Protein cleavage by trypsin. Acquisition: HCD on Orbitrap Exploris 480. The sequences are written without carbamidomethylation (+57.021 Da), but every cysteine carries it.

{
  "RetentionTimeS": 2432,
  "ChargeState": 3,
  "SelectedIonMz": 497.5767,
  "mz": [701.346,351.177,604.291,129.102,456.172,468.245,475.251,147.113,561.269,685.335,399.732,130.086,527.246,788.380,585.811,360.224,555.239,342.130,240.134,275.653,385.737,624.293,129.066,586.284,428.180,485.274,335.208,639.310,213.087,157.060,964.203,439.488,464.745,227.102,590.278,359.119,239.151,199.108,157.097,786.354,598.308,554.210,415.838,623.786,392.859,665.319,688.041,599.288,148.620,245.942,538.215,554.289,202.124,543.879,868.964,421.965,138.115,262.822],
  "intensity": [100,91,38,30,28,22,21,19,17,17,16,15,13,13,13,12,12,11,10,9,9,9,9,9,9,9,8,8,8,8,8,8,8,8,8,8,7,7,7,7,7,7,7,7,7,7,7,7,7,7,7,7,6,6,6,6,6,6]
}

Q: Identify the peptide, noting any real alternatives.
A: QKLDMSSPEDNVK (0.99)

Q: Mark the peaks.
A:
129.102,y1-H2O
130.086,y1-NH3
147.113,y1
199.108,int PE-CO
227.102,int PE
239.151,b2-H2O
240.134,b2-NH3
342.130,int PED
351.177,y6++
359.119,int EDN
360.224,y3
456.172,int PEDN
468.245,b4-NH3
475.251,y4
485.274,b4
555.239,int PEDNV
586.284,y5-H2O
599.288,b5-NH3
604.291,y5
685.335,b6-H2O
701.346,y6
788.380,y7